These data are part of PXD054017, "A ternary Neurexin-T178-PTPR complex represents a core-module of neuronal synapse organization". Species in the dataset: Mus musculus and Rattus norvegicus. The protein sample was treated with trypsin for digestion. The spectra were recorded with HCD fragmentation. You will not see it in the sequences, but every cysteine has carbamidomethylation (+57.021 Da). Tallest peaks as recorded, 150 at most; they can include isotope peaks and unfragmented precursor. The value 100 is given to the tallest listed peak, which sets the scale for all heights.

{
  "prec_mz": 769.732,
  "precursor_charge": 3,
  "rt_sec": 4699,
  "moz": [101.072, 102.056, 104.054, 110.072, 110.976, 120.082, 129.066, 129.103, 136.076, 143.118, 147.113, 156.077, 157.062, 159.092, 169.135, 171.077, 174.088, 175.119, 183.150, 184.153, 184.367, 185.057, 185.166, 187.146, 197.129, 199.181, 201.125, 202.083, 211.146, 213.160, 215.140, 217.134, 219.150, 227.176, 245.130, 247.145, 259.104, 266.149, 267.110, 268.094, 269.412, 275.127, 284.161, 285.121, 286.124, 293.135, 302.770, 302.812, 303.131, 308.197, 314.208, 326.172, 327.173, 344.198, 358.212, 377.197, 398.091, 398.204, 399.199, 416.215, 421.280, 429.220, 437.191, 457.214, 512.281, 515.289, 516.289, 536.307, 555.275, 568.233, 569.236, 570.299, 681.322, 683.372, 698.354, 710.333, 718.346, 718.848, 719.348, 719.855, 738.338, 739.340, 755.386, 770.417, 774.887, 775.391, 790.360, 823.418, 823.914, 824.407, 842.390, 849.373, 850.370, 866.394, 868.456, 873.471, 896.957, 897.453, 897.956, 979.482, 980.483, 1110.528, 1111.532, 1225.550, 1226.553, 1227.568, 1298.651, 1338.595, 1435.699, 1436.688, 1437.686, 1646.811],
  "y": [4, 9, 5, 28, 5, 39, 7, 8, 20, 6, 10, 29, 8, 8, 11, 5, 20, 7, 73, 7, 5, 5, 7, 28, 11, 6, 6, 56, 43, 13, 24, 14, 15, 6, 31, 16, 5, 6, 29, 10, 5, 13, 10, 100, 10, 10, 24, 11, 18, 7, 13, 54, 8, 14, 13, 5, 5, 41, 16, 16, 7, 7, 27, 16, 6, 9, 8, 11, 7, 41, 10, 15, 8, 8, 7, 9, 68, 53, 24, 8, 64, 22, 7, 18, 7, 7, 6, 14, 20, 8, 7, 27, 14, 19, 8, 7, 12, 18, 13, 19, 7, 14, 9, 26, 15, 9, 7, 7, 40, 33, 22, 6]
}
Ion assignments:
- 156.077: y1 +H
- 293.135: y2 +H
- 437.191: y4 +GS
- 568.233: y5 +M
- 681.322: y6 +I
- 738.338: y7 +G
- 866.394: y8 +Q
- 979.482: y9 +L
- 1110.528: y10 +M
- 1225.550: y11 +D
- 1435.699: y13 +PI
- 718.346: y13++
- 774.887: y14++ +L
- 823.418: y15++ +P
- 896.957: y16++ +F
- 202.083: b2 +NS
- 303.131: b3 +T
- 416.215: b4 +I
- 515.289: b5 +V
- 275.127: y2-H2O
- 849.373: y8-NH3
- 185.057: b2-NH3
- 285.121: b3-H2O
- 398.204: b4-H2O
- 174.088: a2
- 183.150: int(PL-CO)
- 185.166: int(IV-CO)
- 187.146: int(TI-CO)
- 197.129: int(TI-H2O)
- 211.146: int(PL)
- 213.160: int(IV)
- 215.140: int(TI)
- 217.134: int(FP-CO)
- 219.150: int(VF-CO)
- 245.130: int(FP)
- 247.145: int(VF)
- 308.197: int(PLP)
- 314.208: int(TIV)
- 326.172: int(PID)
- 344.198: int(VFP)
- 358.212: int(FPL)
- 421.280: int(PLPI)
- 457.214: int(PIDM)
- 536.307: int(PLPID)
- 570.299: int(PIDML)
- 698.354: int(PIDMLQ)
- 101.072: imm. Q
- 104.054: imm. M
- 110.072: imm. H
- 120.082: imm. F
- 184.153: int(PL-CO) M+1
- 286.124: b3-H2O M+1
- 327.173: int(PID) M+1
- 569.236: y5 M+1
- 718.848: y13++ M+1
- 719.348: y13++ M+2
- 719.855: y13++ M+3
- 739.340: y7 M+1
- 775.391: y14++ M+1
- 823.914: y15++ M+1
- 850.370: y8-NH3 M+1
- 897.453: y16++ M+1
- 897.956: y16++ M+2
- 980.483: y9 M+1
- 1111.532: y10 M+1
- 1226.553: y11 M+1
Plausible peptides: {"NSTIVFPLPIDMLQGIMGSHH": 0.99}
Formula: C103H163N27O29S2
Cleavages seen: 17 of 20
Residues the ladder does not order: N1-S2, P9-I10, G18-S19